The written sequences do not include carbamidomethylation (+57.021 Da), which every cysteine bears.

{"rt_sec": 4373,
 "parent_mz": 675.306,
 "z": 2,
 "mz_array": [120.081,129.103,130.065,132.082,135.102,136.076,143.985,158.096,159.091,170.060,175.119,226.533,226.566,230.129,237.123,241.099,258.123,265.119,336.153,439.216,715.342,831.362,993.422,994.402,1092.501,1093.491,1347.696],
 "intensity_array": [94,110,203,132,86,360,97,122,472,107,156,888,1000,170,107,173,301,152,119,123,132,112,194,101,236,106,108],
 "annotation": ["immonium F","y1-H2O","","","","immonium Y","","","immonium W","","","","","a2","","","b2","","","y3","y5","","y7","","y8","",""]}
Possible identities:
  WAVYDFEYEK: very likely
PTMs: none
Cleavages seen: 4 of 9
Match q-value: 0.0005

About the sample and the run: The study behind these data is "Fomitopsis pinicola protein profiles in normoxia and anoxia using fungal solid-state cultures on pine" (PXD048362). This sample is of Fomitopsis pinicola origin. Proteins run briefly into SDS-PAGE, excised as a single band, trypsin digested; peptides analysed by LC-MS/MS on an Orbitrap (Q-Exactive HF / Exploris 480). Enzyme used for proteolysis: trypsin. The instrument in this experiment was Orbitrap Exploris 480.